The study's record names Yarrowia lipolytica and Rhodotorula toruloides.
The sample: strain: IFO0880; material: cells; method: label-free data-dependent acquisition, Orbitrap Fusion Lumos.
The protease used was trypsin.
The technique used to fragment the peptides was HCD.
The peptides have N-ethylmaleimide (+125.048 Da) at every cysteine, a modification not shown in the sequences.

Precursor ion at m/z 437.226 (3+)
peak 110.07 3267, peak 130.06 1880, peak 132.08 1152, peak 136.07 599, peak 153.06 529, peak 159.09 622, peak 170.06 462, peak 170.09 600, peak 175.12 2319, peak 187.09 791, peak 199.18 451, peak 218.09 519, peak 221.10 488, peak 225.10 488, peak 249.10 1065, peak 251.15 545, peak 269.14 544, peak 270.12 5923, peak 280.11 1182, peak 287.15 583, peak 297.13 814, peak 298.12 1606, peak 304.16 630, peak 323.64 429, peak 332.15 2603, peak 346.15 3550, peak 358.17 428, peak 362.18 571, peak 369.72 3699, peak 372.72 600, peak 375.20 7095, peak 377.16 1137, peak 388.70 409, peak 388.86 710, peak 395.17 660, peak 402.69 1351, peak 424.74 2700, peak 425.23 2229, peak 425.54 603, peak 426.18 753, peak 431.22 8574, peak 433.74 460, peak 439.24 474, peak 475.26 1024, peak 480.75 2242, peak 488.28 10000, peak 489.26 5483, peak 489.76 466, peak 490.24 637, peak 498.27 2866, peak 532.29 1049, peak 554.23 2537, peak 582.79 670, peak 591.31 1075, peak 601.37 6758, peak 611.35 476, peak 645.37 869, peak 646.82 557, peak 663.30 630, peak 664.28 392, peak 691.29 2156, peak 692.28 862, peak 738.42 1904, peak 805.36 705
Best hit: QWEQHLIAER [0.99]
Intensity explained: 72%
Fragment ions:
110.07 immonium H
159.09 immonium W
175.12 y1
251.15 internal HL
287.15 a2
297.13 b2-H2O
298.12 b2-NH3
304.16 y2
346.15 b5-H2O²⁺
358.17 y3-NH3
369.72 y6²⁺
375.20 y3
377.16 internal EQH-H2O
395.17 internal EQH
402.69 b6-H2O²⁺
424.74 y7-H2O²⁺
425.23 y7-NH3²⁺
426.18 b3-H2O
431.22 precursor-H2O³⁺
433.74 y7²⁺
488.28 y4
489.26 y8-H2O²⁺
489.76 y8-NH3²⁺
498.27 y8²⁺
554.23 b4-H2O
582.79 y9-NH3²⁺
591.31 y9²⁺
601.37 y5
691.29 b5-H2O
692.28 b5-NH3
738.42 y6
805.36 b6-NH3